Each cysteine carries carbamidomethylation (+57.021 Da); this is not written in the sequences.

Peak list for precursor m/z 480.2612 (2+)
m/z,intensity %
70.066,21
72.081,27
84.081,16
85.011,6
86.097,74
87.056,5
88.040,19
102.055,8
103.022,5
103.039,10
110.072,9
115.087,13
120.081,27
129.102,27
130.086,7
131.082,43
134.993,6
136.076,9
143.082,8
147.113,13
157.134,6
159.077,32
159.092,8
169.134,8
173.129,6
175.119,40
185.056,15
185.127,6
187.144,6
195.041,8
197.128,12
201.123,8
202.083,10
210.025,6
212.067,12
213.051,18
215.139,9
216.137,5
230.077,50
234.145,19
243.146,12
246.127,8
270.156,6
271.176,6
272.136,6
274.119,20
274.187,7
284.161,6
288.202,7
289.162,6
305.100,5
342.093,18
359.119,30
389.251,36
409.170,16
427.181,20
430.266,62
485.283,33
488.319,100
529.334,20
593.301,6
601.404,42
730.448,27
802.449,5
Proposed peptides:
1. DNEIVTIR (near certain)
Elemental formula: C40H70N12O15
Theoretical neutral mass: 958.5084 Da
Intensity explained: 50%
From protein: Protein SCP160 (SCP160, P06105)
Organism: Saccharomyces cerevisiae
Assigned peaks:
mz,ion
488.32,y4+
86.10,Imm-L/I
230.08,b2+
601.40,y5+
175.12,y1+
389.25,y3+
359.12,b3+
72.08,Imm-V
730.45,y6+
88.04,a1+
342.09,b3-NH3+
213.05,b2-NH3+
197.13,internal TI-H2O
212.07,b2-H2O+
202.08,a2+
215.14,internal TI
102.06,Imm-E
201.12,internal VT
288.20,y2+
173.13,internal VT-CO
271.18,y2-NH3+
187.14,internal TI-CO
87.06,Imm-N

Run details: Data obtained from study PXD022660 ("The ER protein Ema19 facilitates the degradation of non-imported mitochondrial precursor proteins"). Organisms in this study: Chlamydomonas reinhardtii and Saccharomyces cerevisiae. Sample conditions: material: cell lysate; medium: full medium with 2% glucose; extract: GFP-Trap co-immunoprecipitation, on-bead tryptic digest. For digestion, trypsin was used. These spectra were measured on Q Exactive HF. Where isotope peaks gave a fragment's charge, it was converted to its singly charged m/z.